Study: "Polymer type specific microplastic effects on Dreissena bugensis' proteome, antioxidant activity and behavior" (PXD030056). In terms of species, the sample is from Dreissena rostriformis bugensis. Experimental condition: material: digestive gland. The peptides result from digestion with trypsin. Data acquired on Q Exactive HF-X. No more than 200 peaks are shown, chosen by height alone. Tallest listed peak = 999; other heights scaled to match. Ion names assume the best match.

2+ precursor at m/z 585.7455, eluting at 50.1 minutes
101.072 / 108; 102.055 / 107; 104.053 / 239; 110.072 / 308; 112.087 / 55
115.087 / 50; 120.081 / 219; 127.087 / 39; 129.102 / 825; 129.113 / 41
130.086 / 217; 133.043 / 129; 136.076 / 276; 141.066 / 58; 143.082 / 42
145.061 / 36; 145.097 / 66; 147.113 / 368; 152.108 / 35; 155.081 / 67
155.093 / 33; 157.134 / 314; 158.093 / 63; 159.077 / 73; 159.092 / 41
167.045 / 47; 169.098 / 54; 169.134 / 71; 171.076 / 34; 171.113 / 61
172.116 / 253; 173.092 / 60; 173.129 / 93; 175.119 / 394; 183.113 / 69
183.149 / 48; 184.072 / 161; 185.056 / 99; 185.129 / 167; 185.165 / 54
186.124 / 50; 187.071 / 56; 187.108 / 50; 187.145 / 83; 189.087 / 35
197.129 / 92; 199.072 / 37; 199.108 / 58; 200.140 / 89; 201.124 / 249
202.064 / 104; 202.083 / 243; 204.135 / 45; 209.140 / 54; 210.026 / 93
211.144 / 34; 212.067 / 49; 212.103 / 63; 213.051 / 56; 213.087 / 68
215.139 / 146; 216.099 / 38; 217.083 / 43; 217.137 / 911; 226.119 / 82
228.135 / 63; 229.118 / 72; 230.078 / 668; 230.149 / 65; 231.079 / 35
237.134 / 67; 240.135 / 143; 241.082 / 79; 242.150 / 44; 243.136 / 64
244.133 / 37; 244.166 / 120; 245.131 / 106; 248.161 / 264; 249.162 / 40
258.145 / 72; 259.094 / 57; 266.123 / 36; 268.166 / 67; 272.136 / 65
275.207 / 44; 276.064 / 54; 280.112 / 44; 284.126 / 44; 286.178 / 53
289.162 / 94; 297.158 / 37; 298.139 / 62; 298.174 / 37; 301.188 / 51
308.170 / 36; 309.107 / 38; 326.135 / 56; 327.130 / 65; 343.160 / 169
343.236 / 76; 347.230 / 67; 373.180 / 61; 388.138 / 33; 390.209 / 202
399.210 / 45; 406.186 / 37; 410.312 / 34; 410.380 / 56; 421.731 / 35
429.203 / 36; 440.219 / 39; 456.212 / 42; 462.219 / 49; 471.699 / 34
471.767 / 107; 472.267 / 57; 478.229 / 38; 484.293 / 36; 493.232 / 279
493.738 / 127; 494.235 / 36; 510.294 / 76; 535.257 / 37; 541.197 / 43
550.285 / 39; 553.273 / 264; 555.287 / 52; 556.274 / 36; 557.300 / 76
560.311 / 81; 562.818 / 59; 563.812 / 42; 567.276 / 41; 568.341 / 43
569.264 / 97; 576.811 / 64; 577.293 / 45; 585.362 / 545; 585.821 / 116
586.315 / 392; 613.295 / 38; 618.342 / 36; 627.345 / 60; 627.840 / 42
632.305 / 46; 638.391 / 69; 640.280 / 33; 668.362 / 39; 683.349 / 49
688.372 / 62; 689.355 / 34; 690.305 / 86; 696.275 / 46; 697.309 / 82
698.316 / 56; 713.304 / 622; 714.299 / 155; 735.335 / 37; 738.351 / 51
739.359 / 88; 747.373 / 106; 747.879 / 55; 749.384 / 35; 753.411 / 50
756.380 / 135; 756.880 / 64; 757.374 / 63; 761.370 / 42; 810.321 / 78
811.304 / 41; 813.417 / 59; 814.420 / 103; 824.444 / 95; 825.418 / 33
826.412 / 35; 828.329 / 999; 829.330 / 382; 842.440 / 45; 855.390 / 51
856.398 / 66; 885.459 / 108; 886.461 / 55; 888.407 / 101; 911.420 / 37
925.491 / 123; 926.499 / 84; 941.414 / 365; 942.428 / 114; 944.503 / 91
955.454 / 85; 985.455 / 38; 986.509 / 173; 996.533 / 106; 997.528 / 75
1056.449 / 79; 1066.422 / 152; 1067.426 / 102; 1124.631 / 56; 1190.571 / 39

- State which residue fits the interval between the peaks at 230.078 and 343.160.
  Peak-to-peak difference 113.082; matches leucine or isoleucine (L/I), residue mass 113.084.

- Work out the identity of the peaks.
  112.087  immonium R-NH3
129.113  immonium R
133.043  immonium C(cam)
136.076  immonium Y
158.093  y1-NH3
175.119  y1
202.083  a2
212.067  b2-H2O
213.051  b2-NH3
230.078  b2
231.079  b2 M+1
272.136  y2-NH3
289.162  y2
326.135  b3-NH3
343.160  b3
373.180  y3-NH3
390.209  y3
535.257  y4-H2O
553.273  y4
696.275  y5-NH3
713.304  y5
810.321  y6-H2O
811.304  y6-NH3
828.329  y6
829.330  y6 M+1
941.414  y7
1056.449  y8

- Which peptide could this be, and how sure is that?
  NDIDC(cam)YTNR
Confidence: secure, 99%

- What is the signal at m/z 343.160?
  The peak at m/z 343.160 is b3: the first 3 residues (NDI), charge 1+.